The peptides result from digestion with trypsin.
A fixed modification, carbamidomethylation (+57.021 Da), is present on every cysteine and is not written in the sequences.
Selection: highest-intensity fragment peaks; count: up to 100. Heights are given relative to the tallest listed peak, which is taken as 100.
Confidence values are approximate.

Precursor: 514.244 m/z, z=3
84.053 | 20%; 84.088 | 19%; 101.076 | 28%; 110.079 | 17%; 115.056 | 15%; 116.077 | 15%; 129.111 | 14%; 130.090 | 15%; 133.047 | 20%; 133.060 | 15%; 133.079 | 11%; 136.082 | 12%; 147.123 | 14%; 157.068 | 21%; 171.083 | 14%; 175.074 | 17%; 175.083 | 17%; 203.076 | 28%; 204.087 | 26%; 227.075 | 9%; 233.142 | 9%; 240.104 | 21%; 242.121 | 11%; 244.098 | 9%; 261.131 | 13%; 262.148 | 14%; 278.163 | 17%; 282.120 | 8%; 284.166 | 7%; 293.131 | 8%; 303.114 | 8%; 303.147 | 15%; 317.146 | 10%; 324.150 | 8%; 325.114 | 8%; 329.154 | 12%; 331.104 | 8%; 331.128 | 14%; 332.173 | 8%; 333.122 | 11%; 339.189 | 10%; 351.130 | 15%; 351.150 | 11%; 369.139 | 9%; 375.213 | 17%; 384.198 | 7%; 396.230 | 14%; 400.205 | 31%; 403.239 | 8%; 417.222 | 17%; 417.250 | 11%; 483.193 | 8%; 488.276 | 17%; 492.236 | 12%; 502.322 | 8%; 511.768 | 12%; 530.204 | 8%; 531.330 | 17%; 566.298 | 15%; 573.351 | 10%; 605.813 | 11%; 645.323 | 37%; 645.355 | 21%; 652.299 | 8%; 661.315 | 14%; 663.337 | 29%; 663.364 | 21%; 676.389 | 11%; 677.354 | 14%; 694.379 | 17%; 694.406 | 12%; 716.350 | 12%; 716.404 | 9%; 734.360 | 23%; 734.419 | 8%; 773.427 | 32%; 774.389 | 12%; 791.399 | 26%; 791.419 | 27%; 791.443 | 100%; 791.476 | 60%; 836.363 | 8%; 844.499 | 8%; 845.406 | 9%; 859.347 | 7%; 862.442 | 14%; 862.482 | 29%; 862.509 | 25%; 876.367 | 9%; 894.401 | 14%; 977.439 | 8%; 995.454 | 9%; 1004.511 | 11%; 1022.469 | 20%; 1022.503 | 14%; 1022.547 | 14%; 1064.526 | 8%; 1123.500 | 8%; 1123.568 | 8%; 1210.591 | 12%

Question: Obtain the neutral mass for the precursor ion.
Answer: 1539.710 Da; that is (m/z − 1.00728) times 3.

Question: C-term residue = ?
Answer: The residue is lysine (K).

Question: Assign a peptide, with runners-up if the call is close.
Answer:
* SDQSTCAPYRIDK (firm)

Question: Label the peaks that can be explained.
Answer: a2 = 175.07, int(QST) = 317.15, b3 = 331.13, int(TCA) = 333.12, y5-NH3^2 = 339.19, y6^2 = 396.23, y4 = 531.33, y11-NH3^2 = 661.32, y5-H2O = 676.39, y5-NH3 = 677.35, y5 = 694.38, y6-H2O = 773.43, y6 = 791.44, y7 = 862.48, y8-H2O = 1004.51, y8 = 1022.50, y9 = 1123.57, y10 = 1210.59